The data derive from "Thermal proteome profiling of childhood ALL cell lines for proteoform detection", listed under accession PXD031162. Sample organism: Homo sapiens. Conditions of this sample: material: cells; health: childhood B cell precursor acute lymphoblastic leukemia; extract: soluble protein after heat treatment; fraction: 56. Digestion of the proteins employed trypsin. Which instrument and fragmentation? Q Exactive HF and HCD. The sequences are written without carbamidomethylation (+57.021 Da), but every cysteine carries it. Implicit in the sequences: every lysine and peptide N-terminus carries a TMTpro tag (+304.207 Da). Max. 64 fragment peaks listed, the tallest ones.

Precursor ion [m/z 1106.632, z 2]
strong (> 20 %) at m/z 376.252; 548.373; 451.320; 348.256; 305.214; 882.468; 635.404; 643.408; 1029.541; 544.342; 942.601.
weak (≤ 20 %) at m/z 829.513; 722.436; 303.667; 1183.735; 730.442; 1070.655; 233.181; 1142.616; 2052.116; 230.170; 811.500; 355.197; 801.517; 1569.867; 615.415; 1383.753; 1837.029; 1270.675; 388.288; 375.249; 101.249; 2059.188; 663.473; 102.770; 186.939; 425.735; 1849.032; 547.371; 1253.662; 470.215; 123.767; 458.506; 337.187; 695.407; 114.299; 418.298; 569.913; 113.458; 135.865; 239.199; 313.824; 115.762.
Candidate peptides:
1. APAVSVLQLFCSSPK [0.99]
Calculated mass: 2211.2583 Da | Matched intensity: 77% | Cleavages seen: 13 of 14 | Specificity: one end was not made by the enzyme | Order not fixed by the main ion series: P2-A3
Fragment ions:
m/z 451.320: y1+
m/z 548.373: y2+
m/z 635.404: y3+
m/z 722.436: y4+
m/z 882.468: y5+
m/z 1029.541: y6+
m/z 1142.616: y7+
m/z 1270.675: y8+
m/z 1383.753: y9+
m/z 1569.867: y11+
m/z 1837.029: y14+
m/z 376.252: b1+
m/z 544.342: b3+
m/z 643.408: b4+
m/z 730.442: b5+
m/z 829.513: b6+
m/z 942.601: b7+
m/z 1070.655: b8+
m/z 1183.735: b9+
m/z 1253.662: y8-NH3+
m/z 811.500: b6-H2O+
m/z 348.256: a1+
m/z 615.415: a4+
m/z 801.517: a6+
m/z 355.197: int(PAVS)
m/z 305.214: whole tag